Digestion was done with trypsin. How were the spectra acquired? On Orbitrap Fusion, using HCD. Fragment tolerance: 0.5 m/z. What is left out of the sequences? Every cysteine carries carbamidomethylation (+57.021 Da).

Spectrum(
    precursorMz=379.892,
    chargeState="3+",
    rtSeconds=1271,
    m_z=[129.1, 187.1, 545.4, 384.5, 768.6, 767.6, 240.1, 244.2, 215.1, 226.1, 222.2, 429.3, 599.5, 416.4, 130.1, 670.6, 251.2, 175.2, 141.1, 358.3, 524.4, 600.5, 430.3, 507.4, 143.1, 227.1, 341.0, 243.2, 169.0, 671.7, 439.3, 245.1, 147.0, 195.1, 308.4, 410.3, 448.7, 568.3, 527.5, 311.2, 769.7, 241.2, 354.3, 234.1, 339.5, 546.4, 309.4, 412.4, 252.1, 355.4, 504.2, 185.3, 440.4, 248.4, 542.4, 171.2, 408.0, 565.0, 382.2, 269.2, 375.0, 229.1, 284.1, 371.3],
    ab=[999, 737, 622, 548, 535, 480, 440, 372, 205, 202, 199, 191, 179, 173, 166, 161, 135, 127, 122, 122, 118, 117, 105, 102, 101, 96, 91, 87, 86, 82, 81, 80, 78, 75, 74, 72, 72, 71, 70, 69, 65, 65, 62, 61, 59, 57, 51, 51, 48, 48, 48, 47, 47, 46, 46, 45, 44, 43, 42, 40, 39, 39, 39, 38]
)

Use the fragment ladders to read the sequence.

The neutral mass calculated from the precursor m/z 379.892 and charge 3+ is 1136.654 Da.

The y-ion series, read from the C-terminus, with a start of 19.018 (water plus a proton):
y2 244.2: +225.2 = perhaps K/Q + P (order unknown)
y3 358.3: +114.1 = N
y4 429.3: +71.0 = A
y5 542.4: +113.1 = L/I
y6 599.5: +57.1 = G
y7 670.6: +71.1 = A
y8 767.6: +97.0 = P
Whole peptide (MH+) minus the last y ion: 370.1 = an unassigned stretch

Stepping through the b ions from the N-terminus, beginning from a proton (1.007):
b2 243.2: +242.2 = perhaps E + L/I, or K/Q + N (order unknown)
b3 371.3: +128.1 = K/Q

Combined: [242.2](K/Q)PAGLAN[225.2]. These steps give only the mass of each gap. I and L are not distinguished.

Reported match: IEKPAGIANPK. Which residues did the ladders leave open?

242.2 Da is IE, whose residues add up to 242.127.
225.2 Da is PK, whose residues add up to 225.148.
Calculated mass 1136.655 Da; observed 1136.654 Da.

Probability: 0.99
Fragment ions:
mz,ion
129.1,y1-H2O
243.2,b2
244.2,y2
354.3,b3-NH3
358.3,y3
371.3,b3
384.5,y8++
412.4,y4-NH3
429.3,y4
542.4,y5
599.5,y6
670.6,y7
671.7,y7 isotope
767.6,y8